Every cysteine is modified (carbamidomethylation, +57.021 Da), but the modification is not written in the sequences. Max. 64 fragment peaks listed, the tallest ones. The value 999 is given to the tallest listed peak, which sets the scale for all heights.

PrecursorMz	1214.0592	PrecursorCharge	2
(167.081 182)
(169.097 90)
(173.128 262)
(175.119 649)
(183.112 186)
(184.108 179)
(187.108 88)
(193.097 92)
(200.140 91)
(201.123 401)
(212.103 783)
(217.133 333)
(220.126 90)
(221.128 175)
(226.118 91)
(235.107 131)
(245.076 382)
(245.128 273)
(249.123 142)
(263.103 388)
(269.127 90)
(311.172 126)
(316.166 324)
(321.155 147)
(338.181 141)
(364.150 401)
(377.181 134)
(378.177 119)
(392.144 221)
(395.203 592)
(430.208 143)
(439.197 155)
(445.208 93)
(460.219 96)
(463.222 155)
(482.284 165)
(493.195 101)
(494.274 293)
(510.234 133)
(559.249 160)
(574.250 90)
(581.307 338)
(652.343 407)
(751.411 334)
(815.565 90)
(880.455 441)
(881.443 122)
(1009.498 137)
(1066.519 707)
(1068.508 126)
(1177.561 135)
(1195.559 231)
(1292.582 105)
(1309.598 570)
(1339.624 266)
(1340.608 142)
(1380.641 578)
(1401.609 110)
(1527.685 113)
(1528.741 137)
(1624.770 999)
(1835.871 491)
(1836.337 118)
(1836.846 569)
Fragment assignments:
175.119 y1 +R
338.181 y2 +Y
395.203 y3 +G
494.274 y4 +V
581.307 y5 +S
652.343 y6 +A
751.411 y7 +V
880.455 y8 +E
1009.498 y9 +E
1066.519 y10 +G
1195.559 y11 +E
1309.598 y12 +N
1380.641 y13 +A
1527.685 y14 +F
1624.770 y15 +P
1835.871 y17 +PN
201.123 b2 +VT
463.222 b4 +FD
321.155 y2-NH3
378.177 y3-NH3
1177.561 y11-H2O
1292.582 y12-NH3
183.112 b2-H2O
445.208 b4-H2O
574.250 b5-H2O
1401.609 b13-NH3
173.128 a2
169.097 int SV-H2O
184.108 int PN-CO
187.108 int SV
212.103 int PN
217.133 int PF-CO
221.128 int TF-CO
235.107 int FD-CO
245.076 int DE
245.128 int PF
249.123 int TF
263.103 int FD
316.166 int PFA
364.150 int TFD
392.144 int FDE
430.208 int NPFA
493.195 int TFDE
559.249 int PFANE
Interpretation: VTFDEPNPFANEGEEVASVGYR, 99%
Modifications: none
Elemental formula: C107H155N27O38
Monoisotopic mass: 2426.1026 Da
Matched intensity: 81%
Bond coverage: 18 of 21
Order not shown by the fragments: V1-T2, F3-D4, P6-N7

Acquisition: The digestion used trypsin. Fragmented by HCD.